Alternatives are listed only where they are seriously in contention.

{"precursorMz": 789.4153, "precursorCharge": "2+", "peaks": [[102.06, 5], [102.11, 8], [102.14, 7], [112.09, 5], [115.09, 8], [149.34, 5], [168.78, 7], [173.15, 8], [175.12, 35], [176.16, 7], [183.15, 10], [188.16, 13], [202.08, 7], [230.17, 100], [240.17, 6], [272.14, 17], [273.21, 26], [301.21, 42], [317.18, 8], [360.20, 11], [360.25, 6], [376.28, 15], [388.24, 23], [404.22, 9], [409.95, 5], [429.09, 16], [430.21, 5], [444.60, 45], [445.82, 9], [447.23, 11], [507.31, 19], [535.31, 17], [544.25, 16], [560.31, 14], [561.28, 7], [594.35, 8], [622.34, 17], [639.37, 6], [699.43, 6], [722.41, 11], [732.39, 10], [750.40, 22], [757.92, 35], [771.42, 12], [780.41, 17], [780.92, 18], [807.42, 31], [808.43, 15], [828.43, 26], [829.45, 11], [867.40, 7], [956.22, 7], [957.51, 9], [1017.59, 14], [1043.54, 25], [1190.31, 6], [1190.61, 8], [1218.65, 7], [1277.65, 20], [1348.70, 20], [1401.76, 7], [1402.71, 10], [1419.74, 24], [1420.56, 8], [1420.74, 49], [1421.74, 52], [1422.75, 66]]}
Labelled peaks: 175.12 y1 +R; 360.20 y3 +AN; 447.23 y4 +S; 561.28 y5 +N; 771.42 y7 +PI; 828.43 y8 +G; 1190.61 y11 +FSQ; 301.21 b1 +(tmt)-A; 388.24 b2 +S; 535.31 b3 +F; 622.34 b4 +S; 750.40 b5 +Q; 807.42 b6 +G; 1218.65 b10; 272.14 y2-NH3; 430.21 y4-NH3; 544.25 y5-NH3; 732.39 b5-H2O; 273.21 a1; 360.25 a2; 507.31 a3; 722.41 a5; 780.41 prec-H2O 2+; 112.09 imm(R-NH3); 230.17 cleaved tag
Call: (tmt)-ASFSQGPINSANR 99%
Modified residues: a TMT 6/10/11-plex tag on the N-terminus | Chemical formula: C64[13C]4H109N20[15N]O22 | Bonds covered: 10 of 12 | Taxon: Rattus norvegicus | Neutral mass: 1576.816 Da | Order not shown by the fragments: P7-I8, A11-N12

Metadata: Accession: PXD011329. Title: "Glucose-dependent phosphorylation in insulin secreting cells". This one is from Rattus norvegicus. The sample: strain: INS-1E; material: cell lysate; medium: Krebs-Ringer bicarbonate HEPES buffer; multiplexed conditions: high glucose 16.7 mM and low glucose 2.5 mM at 5, 30 and 60 min. Proteins were digested with trypsin. MS used: LTQ Orbitrap Elite.